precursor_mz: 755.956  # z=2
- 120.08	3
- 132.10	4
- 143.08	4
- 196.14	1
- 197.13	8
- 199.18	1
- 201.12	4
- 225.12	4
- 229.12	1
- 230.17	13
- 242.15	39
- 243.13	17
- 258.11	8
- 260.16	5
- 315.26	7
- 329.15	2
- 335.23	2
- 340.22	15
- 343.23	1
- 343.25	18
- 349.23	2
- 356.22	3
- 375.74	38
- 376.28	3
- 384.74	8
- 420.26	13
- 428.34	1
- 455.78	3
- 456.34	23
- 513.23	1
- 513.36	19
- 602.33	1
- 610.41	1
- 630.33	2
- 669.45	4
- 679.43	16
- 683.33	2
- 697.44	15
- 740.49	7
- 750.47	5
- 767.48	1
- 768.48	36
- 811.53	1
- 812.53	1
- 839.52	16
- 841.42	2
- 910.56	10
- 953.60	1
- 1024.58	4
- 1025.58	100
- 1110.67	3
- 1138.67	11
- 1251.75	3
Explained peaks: y(1) at 132.10 | y(2) at 260.16 | b(1) at 343.25 | b(2) at 456.34 | b(3) at 513.36 | b(4) at 610.41 | b(5) at 697.44 | b(6) at 768.48 | b(7) at 839.52 | b(8) at 910.56 | b(9) at 1025.58 | b(10) at 1138.67 | b(11) at 1251.75 | y(2)-H2O at 242.15 | y(2)-NH3 at 243.13 | y(3)-NH3 at 356.22 | b(5)-H2O at 679.43 | b(6)-H2O at 750.47 | a(1) at 315.26 | a(2) at 428.34 | a(5) at 669.45 | a(6) at 740.49 | a(7) at 811.53 | a(10) at 1110.67 | internal AA at 143.08 | internal DI-CO at 201.12 | internal DI at 229.12 | internal AAD at 258.11 | internal AAAD at 329.15 | internal PSAAAD at 513.23 | cleaved tag at 230.17
Proposed peptide: [TMT6plex]-LLGPSAAADILQL [99%]
Modifications: a TMT 6/10/11-plex tag on the N-terminus | Theoretical neutral mass: 1509.8969 Da | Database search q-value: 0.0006 | Specificity: one end was not made by the enzyme | Order not fixed by the main ion series: none

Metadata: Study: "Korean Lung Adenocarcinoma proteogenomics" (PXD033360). This one is from Homo sapiens. The digest was prepared with trypsin. The mass spectrometer used was Q Exactive, with HCD as the fragmentation method.